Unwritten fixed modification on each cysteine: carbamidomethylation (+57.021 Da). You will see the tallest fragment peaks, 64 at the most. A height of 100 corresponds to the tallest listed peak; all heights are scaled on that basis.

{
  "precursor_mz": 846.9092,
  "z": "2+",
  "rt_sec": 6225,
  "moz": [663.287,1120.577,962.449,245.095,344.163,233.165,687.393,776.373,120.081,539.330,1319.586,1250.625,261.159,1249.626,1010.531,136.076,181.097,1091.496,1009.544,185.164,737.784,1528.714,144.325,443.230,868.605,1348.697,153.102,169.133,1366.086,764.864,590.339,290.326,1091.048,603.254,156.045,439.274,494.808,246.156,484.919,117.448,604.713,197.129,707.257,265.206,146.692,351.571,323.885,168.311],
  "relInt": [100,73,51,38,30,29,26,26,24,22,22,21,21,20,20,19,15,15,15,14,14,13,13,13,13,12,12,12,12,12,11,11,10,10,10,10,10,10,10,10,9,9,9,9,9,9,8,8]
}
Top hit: IFINNEWLPSCSGR
Match confidence: 0.90
PTMs: only the fixed ones
Calculated monoisotopic mass: 1691.8090 Da
Precursor mass error: -3.0 ppm
Cleavages seen: 6 of 13
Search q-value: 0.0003
From protein: Aldehyde dehydrogenase 1 family, member A3 (ALDH1A3, A0A671V356)
Taxon: Sparus aurata
Observed mass: 1691.804 Da
Fragment ions: 663.29 y6, 776.37 y7, 962.45 y8, 1091.50 y9, 1319.59 y11, 261.16 b2, 233.17 a2, 120.08 immonium F

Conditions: The biological source of the sample is Sparus aurata. Sample conditions: material: skin mucus; treatment: hypoxia. The proteins were cleaved with trypsin. Acquisition was done on Q Exactive.